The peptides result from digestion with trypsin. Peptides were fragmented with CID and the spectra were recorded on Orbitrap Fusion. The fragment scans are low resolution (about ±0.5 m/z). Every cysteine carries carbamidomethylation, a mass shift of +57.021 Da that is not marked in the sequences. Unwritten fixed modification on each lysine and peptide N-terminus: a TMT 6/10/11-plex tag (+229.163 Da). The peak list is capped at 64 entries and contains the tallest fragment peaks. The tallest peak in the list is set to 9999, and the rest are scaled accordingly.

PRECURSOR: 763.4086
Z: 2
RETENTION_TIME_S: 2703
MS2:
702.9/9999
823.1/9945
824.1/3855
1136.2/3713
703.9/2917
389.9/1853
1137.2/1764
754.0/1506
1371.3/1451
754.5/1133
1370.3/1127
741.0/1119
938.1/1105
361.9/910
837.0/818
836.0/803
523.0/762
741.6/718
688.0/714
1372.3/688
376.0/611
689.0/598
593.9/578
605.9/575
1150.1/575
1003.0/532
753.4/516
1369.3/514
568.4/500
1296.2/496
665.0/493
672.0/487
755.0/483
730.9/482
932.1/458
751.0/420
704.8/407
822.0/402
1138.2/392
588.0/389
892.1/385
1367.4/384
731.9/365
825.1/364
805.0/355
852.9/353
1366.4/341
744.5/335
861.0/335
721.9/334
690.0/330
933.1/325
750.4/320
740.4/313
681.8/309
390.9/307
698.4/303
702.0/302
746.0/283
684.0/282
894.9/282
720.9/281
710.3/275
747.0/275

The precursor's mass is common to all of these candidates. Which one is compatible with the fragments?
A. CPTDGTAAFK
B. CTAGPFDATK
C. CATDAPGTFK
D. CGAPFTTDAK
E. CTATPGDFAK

Answer: A (CPTDGTAAFK).

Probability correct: 0.95
Identified fragments: 376.0 y1 +K, 523.0 y2 +F, 593.9 y3 +A, 665.0 y4 +A, 823.1 y6 +GT, 938.1 y7 +D, 1136.2 y9 +PT, 389.9 b1 +C, 588.0 b3 +PT, 702.9 b4 +D, 861.0 b6 +GT, 932.1 b7 +A, 1003.0 b8 +A, 1150.1 b9 +F, 361.9 a1, 754.0 prec-H2O²⁺, 390.9 b1+i, 703.9 b4+i, 824.1 y6+i, 933.1 b7+i, 1137.2 y9+i